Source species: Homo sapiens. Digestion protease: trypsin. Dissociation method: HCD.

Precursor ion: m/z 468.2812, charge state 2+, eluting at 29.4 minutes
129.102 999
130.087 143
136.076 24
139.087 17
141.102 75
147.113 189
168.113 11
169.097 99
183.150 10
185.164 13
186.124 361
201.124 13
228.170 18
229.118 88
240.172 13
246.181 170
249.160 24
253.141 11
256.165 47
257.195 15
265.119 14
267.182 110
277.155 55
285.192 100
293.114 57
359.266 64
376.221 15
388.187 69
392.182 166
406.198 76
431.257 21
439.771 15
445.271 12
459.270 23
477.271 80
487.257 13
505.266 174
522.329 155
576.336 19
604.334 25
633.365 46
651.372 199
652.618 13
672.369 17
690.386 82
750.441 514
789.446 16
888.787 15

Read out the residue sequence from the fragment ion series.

Precursor at m/z 468.2812 and 2+, hence neutral mass 934.548 Da.

y series read C-terminus first; origin at water plus a proton (19.018):
y1 147.113: +128.095 = K
y2 246.181: +99.068 = V
y3 359.266: +113.085 = L/I
y4 522.329: +163.063 = Y
y5 651.372: +129.043 = E
y6 750.441: +99.069 = V
Subtract the last y ion from the whole peptide (MH+): 185.11 = possibly G + K

Starting from a proton (1.007), the b series reads from the N-terminus:
b2 186.124: +185.117 = possibly G + K
b3 285.192: +99.068 = V
b(n) 690.386: +405.194 = a gap that this step does not resolve
b(n) 789.446: +99.060 = V
The whole peptide (MH+ - H2O) lies 128.10 above the last b ion, matching K

Sequence with mass gaps: <gap 185.117>VEYLVK. Each L may be isoleucine.

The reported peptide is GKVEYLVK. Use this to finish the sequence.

185.117 = GK (calculated 185.116)
Peptide mass: 934.549 Da (calculated).

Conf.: 0.99
Ions assigned:
y1: 147.113
y2: 246.181
y3: 359.266
y4: 522.329
y5: 651.372
y6: 750.441
y7++: 439.771
b2: 186.124
b3: 285.192
b6: 690.386
b7: 789.446
y1-H2O: 129.102
y1-NH3: 130.087
y2-H2O: 228.170
y5-H2O: 633.365
y7-NH3++: 431.257
b2-H2O: 168.113
b2-NH3: 169.097
b3-H2O: 267.182
b6-H2O: 672.369
a3: 257.195
int. VE-CO: 201.124
int. VE: 229.118
int. YL-CO: 249.160
int. EY-CO: 265.119
int. YL: 277.155
int. EY: 293.114
int. YLV: 376.221
int. EYL-H2O: 388.187
int. VEY: 392.182
int. EYL: 406.198
int. VEYL: 505.266
imm Y: 136.076